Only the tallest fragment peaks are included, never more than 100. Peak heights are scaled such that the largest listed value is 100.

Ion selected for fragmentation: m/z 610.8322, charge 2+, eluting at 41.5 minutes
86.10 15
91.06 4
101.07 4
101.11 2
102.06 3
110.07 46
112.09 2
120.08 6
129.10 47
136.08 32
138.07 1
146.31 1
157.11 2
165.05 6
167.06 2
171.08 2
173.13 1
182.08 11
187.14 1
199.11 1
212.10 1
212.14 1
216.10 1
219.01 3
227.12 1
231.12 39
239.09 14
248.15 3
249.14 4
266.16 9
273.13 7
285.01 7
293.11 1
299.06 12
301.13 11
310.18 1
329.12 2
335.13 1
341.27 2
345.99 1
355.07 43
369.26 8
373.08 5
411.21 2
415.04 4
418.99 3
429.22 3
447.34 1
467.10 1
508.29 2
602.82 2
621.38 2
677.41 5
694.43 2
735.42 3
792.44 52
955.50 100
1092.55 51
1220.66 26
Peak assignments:
- 955.50: y8
- 792.44: y7
- 1092.55: y9
- 110.07: imm(H)
- 136.08: imm(Y)
- 86.10: imm(L/I)
- 182.08: y1
- 301.13: internal HY
- 266.16: b2
- 273.13: internal HY-CO
- 249.14: b2-NH3
- 735.42: y6
- 429.22: b3
- 248.15: b2-H2O
- 112.09: imm(R-NH3)
- 101.11: a1
- 621.38: y5
- 508.29: y4
- 411.21: b3-H2O
- 335.13: internal YGN
Possible peptides:
- KHYGNLGRLY - high
Calculated monoisotopic mass: 1219.6462 Da | Precursor mass error: +3.0 ppm | Cleavages seen: 7 of 9 | Species: Homo sapiens

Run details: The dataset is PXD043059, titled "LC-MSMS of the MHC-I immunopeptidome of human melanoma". The sample analysed here came from Homo sapiens. The sample: extract: MHC class I immunoprecipitated peptides. No protease was added before measurement. Instrument used: orbitrap.